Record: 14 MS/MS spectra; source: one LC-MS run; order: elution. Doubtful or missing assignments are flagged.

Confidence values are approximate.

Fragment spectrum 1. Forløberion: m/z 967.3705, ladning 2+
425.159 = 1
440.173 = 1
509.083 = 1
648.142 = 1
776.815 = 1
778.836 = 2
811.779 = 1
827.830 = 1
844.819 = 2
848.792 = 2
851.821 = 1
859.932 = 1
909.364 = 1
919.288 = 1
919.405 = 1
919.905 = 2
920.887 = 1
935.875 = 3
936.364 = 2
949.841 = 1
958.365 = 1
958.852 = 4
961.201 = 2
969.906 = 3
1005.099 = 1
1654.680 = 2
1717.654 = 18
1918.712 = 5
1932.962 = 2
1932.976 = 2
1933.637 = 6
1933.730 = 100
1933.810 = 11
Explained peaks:
1717.654  y14
936.364  b8
425.159  b4-H2O
958.365  prec-H2O 2+
958.852  prec-NH3 2+
1933.730  prec
ID: TDPENTDYTM[Oxidation]EHGAT[Phospho]R 25%; TDPENTDY[Phospho]TM[Oxidation]EHGATR 20%; TDPENTDYT[Phospho]M[Oxidation]EHGATR 10%; something else 45%
Too few site-determining ions to place the modification firmly.

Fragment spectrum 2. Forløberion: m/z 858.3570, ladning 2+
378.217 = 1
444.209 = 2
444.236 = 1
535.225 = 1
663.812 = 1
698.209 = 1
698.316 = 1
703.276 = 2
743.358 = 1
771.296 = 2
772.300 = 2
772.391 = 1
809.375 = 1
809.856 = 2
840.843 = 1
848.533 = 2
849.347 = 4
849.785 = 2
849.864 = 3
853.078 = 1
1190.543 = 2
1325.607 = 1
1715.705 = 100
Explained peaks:
444.209  y3 +HC[Carbamidomethyl]K
772.391  y6 +QLS
703.276  y12 2+
535.225  b4
809.375  prec-H3PO4 2+
849.347  prec-H2O 2+
1715.705  prec
ID: FYHSNS[Phospho]GAQLSHC[Carbamidomethyl]K 45%; FY[Phospho]HSNSGAQLSHC[Carbamidomethyl]K 30%; FYHSNSGAQLS[Phospho]HC[Carbamidomethyl]K 10%; FYHS[Phospho]NSGAQLSHC[Carbamidomethyl]K 5%
Too few site-determining ions to place the modification firmly.

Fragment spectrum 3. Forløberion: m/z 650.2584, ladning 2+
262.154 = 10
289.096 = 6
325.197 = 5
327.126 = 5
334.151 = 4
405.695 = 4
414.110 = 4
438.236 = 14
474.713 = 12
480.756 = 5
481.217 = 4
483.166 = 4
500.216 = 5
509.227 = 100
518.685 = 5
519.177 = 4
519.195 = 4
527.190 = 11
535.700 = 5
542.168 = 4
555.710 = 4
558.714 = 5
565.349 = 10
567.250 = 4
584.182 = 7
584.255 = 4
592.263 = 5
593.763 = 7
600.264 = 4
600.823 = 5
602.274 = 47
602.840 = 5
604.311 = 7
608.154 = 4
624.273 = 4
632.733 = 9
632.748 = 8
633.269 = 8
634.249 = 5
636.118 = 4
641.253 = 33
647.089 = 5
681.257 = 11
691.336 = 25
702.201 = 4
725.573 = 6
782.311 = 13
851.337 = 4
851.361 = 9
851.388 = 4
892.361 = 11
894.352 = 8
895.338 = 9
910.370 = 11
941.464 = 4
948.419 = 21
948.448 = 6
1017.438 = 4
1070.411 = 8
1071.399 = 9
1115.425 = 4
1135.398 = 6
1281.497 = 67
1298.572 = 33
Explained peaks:
438.236  y4
681.257  y5 +Y[Phospho]
782.311  y6 +T
910.370  y7 +Q
1070.411  y8 +C[Carbamidomethyl]
535.700  y8 2+
892.361  y7-H2O
527.190  y8-NH3 2+
1135.398  b9-H2O
641.253  prec-H2O 2+
ID: QTC[Carbamidomethyl]QTY[Phospho]SFGK 95%
Chemical formula: C52H79N14O21PS

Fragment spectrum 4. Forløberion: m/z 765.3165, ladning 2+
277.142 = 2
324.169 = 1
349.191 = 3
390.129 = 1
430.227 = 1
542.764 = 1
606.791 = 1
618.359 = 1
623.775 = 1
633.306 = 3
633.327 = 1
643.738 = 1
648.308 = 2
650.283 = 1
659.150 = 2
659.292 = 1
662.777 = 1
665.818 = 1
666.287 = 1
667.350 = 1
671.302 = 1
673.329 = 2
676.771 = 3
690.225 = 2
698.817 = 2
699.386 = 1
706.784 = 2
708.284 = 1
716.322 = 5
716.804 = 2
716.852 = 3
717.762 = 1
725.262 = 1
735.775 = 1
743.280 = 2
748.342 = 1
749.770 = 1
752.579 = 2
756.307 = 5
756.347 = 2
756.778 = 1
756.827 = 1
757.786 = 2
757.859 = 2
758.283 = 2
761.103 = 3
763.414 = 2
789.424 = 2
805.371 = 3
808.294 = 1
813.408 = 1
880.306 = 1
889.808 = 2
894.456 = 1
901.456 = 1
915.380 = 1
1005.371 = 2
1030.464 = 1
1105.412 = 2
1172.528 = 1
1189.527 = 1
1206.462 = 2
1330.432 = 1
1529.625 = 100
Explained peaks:
633.306  y6
748.342  y7 +D
805.371  y8 +G
1105.412  y10 +GY[Phospho]
1206.462  y11 +T
324.169  b3 +HSV
725.262  b6 +TGY[Phospho]
716.322  prec-H3PO4 2+
756.307  prec-H2O 2+
1529.625  prec
ID: HSVTGY[Phospho]GDC[Carbamidomethyl]AVGAR 90%
Chemical formula: C59H93N20O24PS

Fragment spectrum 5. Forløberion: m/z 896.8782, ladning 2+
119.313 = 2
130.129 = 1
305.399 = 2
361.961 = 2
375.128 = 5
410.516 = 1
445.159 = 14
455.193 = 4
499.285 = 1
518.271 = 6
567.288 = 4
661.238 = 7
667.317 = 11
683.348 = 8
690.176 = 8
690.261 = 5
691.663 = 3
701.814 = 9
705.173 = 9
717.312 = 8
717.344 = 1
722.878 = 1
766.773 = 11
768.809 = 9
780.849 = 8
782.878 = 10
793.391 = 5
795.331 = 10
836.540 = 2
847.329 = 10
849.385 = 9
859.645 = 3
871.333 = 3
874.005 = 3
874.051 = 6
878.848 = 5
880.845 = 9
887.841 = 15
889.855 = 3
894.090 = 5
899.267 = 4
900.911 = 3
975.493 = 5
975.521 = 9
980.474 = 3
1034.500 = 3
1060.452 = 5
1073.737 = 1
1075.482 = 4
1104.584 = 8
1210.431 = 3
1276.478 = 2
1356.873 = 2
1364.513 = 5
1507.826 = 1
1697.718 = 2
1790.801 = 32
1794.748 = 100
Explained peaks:
975.493  y9
690.176  b5
1276.478  b10
ID: Y[Phospho]EDSDKPFVDSPASR 55%; YEDS[Phospho]DKPFVDSPASR 5%; something else 40%
Too few site-determining ions to place the modification firmly.

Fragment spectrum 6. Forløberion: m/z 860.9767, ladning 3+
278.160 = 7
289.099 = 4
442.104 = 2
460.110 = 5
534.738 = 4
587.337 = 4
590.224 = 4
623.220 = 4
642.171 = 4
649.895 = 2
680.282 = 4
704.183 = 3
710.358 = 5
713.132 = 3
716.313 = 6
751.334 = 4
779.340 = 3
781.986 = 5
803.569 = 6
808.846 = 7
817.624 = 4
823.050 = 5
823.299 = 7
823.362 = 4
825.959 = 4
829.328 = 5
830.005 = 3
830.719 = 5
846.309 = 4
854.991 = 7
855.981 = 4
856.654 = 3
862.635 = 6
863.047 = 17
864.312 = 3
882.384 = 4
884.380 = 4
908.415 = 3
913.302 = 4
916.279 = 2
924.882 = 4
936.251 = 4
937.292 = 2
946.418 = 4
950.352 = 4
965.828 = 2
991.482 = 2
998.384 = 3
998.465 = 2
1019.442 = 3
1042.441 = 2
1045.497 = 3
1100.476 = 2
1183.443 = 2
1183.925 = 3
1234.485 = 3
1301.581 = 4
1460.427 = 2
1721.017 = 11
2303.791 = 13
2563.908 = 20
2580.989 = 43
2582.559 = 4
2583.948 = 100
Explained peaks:
1301.581  y11
751.334  y13 2+ +AE
808.846  y14 2+ +D
882.384  y15 2+ +F
460.110  b3 +DTY[Phospho]
965.828  b15 2+
2303.791  b18 +EED
442.104  b3-H2O
ID: DTY[Phospho]Y[Phospho]DFDAEAADHKQEEDMK 85%; something else 15%
Chemical formula: C103H147N25O47P2S

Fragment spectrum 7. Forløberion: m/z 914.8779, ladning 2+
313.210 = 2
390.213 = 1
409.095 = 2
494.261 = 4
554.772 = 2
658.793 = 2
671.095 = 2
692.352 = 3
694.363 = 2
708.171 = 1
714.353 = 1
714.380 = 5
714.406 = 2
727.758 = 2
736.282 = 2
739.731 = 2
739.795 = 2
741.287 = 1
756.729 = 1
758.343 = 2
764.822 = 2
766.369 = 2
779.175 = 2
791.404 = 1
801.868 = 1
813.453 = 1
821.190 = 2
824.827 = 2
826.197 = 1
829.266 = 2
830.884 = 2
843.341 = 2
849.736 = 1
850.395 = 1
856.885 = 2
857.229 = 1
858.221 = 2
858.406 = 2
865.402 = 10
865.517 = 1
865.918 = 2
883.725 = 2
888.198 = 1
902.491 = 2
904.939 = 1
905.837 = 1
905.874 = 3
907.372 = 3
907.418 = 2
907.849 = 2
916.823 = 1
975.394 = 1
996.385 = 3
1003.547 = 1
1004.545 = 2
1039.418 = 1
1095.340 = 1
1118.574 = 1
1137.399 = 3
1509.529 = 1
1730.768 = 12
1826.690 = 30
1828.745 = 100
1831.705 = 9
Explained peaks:
494.261  y4
692.352  y6 +PT
902.491  y8 +PL
1003.547  y9 +T
1118.574  y10 +D
826.197  b6
1137.399  b9 +TPL
829.266  b7-H3PO4
1039.418  b9-H3PO4
905.874  prec-H2O 2+
1828.745  prec
ID: GKY[Phospho]S[Phospho]DDTPLPTPSYK 90%
Chemical formula: C75H115N17O32P2

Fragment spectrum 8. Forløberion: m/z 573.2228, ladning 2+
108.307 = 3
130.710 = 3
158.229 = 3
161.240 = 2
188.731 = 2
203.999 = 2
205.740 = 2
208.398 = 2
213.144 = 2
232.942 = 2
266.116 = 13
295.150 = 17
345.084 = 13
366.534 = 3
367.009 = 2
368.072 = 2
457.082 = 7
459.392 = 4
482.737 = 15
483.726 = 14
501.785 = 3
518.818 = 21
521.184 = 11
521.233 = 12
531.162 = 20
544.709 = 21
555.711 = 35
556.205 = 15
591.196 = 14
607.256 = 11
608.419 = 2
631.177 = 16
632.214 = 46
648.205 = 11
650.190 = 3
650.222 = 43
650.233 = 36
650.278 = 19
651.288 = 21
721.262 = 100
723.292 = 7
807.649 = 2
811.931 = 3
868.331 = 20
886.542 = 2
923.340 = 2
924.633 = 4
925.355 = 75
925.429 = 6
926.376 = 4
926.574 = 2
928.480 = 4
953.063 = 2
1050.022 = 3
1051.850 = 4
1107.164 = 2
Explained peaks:
521.184  y3 +Y[Phospho]MK
650.222  y4 +E
721.262  y5 +A
868.331  y6 +F
925.355  y7 +G
544.709  y8 2+ +Y
632.214  y4-H2O
607.256  b6-H2O
ID: GYGFAEY[Phospho]MK 99%
Chemical formula: C50H69N10O17PS

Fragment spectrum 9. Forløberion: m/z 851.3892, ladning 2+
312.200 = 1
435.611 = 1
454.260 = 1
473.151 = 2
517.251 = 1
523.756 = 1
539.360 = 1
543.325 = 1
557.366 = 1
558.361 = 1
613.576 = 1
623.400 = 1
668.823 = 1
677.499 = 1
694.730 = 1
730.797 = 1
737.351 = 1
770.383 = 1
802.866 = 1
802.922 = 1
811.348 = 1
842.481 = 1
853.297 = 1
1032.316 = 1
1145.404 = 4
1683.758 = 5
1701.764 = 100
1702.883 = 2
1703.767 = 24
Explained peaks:
557.366  y5
473.151  b6 2+
1032.316  b7 +S
1145.404  b8 +L
539.360  y5-H2O
1701.764  prec
ID: RSTY[Phospho]NY[Phospho]SLPITVK 50%; RS[Phospho]TYNY[Phospho]SLPITVK 10%; RS[Phospho]TY[Phospho]NYSLPITVK 5%; RST[Phospho]YNY[Phospho]SLPITVK 5%; something else 30%
Too few site-determining ions to place the modification firmly.

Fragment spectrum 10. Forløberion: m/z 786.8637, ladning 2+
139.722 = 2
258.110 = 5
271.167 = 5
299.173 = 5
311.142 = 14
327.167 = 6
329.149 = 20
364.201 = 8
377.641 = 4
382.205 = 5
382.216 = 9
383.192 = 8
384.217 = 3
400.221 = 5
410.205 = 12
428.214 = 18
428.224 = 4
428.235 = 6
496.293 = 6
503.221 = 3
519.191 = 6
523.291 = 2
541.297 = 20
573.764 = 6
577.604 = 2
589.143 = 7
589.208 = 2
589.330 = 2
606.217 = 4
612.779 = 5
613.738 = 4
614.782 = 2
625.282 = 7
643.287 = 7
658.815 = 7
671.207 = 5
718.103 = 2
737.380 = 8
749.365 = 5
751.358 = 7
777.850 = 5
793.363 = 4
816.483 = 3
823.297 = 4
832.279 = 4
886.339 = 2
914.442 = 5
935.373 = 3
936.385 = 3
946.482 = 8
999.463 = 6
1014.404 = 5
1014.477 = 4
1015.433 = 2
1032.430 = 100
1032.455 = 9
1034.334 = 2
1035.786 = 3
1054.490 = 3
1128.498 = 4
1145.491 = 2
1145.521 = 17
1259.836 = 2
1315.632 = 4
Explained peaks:
519.191  y3 +EY[Phospho]K
606.217  y4 +S
935.373  y7 +LTD
1032.430  y8 +P
1145.521  y9 +I
1315.632  y11 +AV
258.110  b2 +EQ
329.149  b3 +A
428.214  b4 +V
541.297  b5 +I
1014.404  y8-H2O
1128.498  y9-NH3
410.205  b4-H2O
523.291  b5-H2O
400.221  a4
777.850  prec-H2O 2+
299.173  int(QAV)
936.385  y7 13C
ID: EQAVIPLTDSEY[Phospho]K 99%
Chemical formula: C66H106N15O27P

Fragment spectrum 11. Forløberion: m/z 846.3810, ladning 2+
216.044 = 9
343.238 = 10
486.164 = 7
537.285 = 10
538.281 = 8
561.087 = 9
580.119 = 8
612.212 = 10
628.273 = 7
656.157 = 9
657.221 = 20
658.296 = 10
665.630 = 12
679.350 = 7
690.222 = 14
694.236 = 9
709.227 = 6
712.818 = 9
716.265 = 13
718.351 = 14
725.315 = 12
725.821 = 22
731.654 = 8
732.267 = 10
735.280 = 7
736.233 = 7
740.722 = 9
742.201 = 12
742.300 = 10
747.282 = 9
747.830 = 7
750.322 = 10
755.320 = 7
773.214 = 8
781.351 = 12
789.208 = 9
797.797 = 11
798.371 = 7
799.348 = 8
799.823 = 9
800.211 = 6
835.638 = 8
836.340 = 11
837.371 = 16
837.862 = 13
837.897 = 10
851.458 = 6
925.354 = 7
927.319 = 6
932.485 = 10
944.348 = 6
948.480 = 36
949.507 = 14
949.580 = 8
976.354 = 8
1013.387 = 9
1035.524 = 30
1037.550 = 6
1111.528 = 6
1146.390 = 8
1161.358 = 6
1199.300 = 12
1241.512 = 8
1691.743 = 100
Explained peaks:
537.285  y4
679.350  y6 +AA
948.480  y9 +PTA
1035.524  y10 +S
657.221  b5
1013.387  b9
837.371  prec-H2O 2+
837.862  prec-NH3 2+
1691.743  prec
ID: NGY[Phospho]ELSPTAAANFTR 90%
Chemical formula: C70H107N20O27P

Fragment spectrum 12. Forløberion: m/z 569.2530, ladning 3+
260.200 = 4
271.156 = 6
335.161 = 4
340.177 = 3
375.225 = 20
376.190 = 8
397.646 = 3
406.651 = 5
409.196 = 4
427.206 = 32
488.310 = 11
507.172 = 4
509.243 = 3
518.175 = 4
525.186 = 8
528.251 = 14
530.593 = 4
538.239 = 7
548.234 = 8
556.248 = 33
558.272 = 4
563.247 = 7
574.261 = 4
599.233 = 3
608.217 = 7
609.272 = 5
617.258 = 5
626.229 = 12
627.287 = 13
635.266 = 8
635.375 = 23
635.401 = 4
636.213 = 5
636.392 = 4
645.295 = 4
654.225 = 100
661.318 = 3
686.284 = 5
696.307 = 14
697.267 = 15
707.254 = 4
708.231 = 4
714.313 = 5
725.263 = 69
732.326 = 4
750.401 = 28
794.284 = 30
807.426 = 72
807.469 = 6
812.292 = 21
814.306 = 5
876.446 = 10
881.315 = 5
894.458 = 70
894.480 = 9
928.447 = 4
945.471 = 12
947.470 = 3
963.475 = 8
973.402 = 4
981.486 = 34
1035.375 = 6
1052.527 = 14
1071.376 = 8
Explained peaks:
260.200  y2 +LK
375.225  y3 +D
488.310  y4 +L
635.375  y5 +F
750.401  y6 +D
807.426  y7 +G
894.458  y8 +S
981.486  y9 +S
1052.527  y10 +A
271.156  b2 +RN
525.186  b4 +S[Phospho]S
654.225  b5 +E
725.263  b6 +A
812.292  b7 +S
406.651  b7 2+
1071.376  b10 +SGD
876.446  y8-H2O
963.475  y9-H2O
340.177  b3-H3PO4
427.206  b4-H3PO4
507.172  b4-H2O
556.248  b5-H3PO4
636.213  b5-H2O
627.287  b6-H3PO4
707.254  b6-H2O
708.231  b6-NH3
714.313  b7-H3PO4
794.284  b7-H2O
397.646  b7-H2O 2+
881.315  b8-H2O
973.402  b10-H3PO4
626.229  a5
697.267  a6
563.247  prec-H2O 3+
376.190  int(DFL)
ID: RNS[Phospho]SEASSGDFLDLK 95%; RNSS[Phospho]EASSGDFLDLK 5%
Too few site-determining ions to place the modification firmly.
Chemical formula: C67H109N20O30P

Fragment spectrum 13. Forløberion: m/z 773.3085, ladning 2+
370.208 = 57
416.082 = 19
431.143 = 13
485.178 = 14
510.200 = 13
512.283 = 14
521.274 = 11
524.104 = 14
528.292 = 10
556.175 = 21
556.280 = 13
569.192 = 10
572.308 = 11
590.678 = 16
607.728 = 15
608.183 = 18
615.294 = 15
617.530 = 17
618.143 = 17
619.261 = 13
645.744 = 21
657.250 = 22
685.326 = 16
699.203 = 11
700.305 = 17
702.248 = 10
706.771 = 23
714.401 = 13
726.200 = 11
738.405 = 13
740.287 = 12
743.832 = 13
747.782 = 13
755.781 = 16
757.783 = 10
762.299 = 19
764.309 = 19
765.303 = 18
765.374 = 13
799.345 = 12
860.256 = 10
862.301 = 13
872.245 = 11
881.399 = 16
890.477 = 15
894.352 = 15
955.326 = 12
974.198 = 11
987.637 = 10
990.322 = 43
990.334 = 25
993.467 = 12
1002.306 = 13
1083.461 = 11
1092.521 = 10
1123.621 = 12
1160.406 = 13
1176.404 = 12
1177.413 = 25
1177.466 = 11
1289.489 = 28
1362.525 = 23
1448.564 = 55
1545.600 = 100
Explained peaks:
431.143  y5 2+
990.322  y6 +E
1176.404  y7 +W
1289.489  y8 +L
370.208  b4
556.280  b5 +W
685.326  b6 +E
528.292  a5
764.309  prec-H2O 2+
1545.600  prec
ID: NAALWEY[Phospho]EVY[Phospho]K 90%
Chemical formula: C66H94N14O25P2

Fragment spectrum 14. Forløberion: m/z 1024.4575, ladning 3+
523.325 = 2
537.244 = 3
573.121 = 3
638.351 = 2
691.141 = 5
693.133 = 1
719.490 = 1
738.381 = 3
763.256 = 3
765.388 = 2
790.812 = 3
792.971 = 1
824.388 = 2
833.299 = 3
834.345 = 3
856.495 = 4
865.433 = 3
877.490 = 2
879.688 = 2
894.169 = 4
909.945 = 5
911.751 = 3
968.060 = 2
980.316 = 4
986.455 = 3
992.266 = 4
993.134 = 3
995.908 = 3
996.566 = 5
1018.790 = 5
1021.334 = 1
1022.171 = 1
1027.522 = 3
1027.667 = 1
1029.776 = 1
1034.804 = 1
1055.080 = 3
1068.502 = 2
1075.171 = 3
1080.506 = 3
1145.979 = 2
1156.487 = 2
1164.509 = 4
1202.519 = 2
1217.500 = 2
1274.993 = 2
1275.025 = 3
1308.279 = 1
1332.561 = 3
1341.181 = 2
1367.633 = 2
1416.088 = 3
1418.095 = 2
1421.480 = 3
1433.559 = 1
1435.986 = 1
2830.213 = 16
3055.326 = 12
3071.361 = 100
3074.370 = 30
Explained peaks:
537.244  y9 2+
1202.519  y10 +E
1217.500  y22 2+
1275.025  y23 2+ +D
2830.213  y26 +PAL
523.325  b5
638.351  b6 +D
765.388  b8-NH3
877.490  b9-H2O
1018.790  prec-NH3 3+
3071.361  prec
ID: QLPALDGSLMGPES[Phospho]PPAQEEEAPVS[Phospho]PHK 55%; something else 45%

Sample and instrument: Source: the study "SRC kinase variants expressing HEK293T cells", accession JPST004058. The sample derives from Homo sapiens. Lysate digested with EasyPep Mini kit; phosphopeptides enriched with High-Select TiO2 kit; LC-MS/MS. Recorded for this sample: strain: HEK293T; material: cell lysate; extract: TiO2 phosphopeptide enrichment. Digestion was done with trypsin.